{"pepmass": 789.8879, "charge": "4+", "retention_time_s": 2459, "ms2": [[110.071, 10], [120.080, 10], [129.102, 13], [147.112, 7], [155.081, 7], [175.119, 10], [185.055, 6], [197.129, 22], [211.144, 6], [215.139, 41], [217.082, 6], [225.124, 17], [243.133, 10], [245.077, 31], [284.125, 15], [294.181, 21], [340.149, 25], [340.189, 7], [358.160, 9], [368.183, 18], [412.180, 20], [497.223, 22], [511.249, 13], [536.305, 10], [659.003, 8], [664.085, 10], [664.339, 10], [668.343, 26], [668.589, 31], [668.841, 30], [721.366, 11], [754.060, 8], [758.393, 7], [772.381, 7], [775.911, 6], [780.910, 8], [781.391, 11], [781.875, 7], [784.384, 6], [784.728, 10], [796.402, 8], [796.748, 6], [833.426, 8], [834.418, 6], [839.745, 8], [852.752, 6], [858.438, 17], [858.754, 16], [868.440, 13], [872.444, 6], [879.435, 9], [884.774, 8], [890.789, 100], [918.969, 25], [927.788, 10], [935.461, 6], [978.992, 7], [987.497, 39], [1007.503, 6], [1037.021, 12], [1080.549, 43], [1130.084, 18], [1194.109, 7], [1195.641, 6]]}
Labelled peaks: y1 = 175.119, y14^2+ = 868.440, y15^2+ = 918.969, y16^2+ = 987.497, y17^2+ = 1037.021, y18^2+ = 1080.549, y19^2+ = 1130.084, y20^2+ = 1194.109, y20^3+ = 796.402, y22^3+ = 858.438, y23^3+ = 890.789, b2 = 243.133, b3 = 358.160, y16-NH3^2+ = 978.992, b2-H2O = 225.124, b3-H2O = 340.149, a2 = 215.139, internal-PG = 155.081, internal-DE-CO = 217.082, internal-DE = 245.077, internal-EPG = 284.125, internal-PGEQ = 412.180, internal-PGEQV = 511.249, immonium H = 110.071, immonium F = 120.080
ID: ELDEPGEQVSVHTGEQEMFLQETVRLR
Certainty: good
Runners-up: none found
Monoisotopic mass: 3155.5193 Da; Precursor error: +1.0 ppm

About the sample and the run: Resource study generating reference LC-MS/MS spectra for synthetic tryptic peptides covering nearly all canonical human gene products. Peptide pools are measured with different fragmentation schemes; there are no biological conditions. Conditions of this sample: run type: standard. The spectra were recorded with HCD fragmentation. The peptides are synthetic standards.